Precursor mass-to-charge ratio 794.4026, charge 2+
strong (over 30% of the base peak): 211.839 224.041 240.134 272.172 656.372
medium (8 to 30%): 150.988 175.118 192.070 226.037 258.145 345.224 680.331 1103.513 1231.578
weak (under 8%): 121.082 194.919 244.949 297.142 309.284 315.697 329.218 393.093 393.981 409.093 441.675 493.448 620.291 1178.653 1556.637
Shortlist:
#1 ASVVQQDEKEEGIR	90%
Molecular formula: C65H110N20O26
Error: +0.4 ppm
Cleavages seen: 5 of 13
Organism: Bacillus subtilis
Precursor neutral mass: 1586.791 Da
Order not fixed by the main ion series: A1-V3, Q6-E11, G12-I13
Marked peaks: 175.118 is y(1)+; 345.224 is y(3)+; 1103.513 is y(9)+; 1231.578 is y(10)+; 258.145 is b(3)+; 240.134 is b(3)-H2O+

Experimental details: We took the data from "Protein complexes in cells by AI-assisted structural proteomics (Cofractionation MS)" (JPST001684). Sample organism: Bacillus subtilis subsp. subtilis str. 168. The sample: strain: 168. Digest: trypsin. The mass spectrometer used for acquisition was Q Exactive.